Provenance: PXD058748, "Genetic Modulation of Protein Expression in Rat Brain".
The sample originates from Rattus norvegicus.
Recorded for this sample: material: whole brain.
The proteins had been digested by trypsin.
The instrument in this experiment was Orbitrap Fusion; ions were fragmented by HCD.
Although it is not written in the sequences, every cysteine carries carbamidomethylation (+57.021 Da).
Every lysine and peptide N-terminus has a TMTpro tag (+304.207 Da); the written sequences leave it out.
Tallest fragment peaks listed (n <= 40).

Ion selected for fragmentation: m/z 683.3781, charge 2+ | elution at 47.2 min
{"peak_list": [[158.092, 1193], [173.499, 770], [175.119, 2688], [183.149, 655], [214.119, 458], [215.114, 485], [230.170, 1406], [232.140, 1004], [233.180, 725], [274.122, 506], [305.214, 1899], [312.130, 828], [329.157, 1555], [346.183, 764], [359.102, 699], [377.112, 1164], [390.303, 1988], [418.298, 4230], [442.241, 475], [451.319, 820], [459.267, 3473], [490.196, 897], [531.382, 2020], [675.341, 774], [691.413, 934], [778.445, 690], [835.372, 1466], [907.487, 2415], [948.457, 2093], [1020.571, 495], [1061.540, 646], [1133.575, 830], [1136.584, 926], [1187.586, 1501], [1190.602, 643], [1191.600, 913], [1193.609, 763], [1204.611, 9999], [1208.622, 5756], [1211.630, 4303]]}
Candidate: LICSELNGR - confident, 99%
Modified residues: only the fixed ones
Chemical formula: C51[13C]7H101N15[15N]2O18S
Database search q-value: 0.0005
Taxon: Rattus norvegicus
Residues the ladder does not order: none
Peak labels:
y1	175.119
y2	232.140
y3	346.183
y4	459.267
y6	675.341
y7	835.372
y8	948.457
b1	418.298
b2	531.382
b3	691.413
b4	778.445
b5	907.487
b6	1020.571
y1-NH3	158.092
y2-NH3	215.114
y3-NH3	329.157
y4-NH3	442.241
a1	390.303
int. IC	274.122
int. CSE-H2O	359.102
int. CSE	377.112
int. ICSE	490.196
whole tag	305.214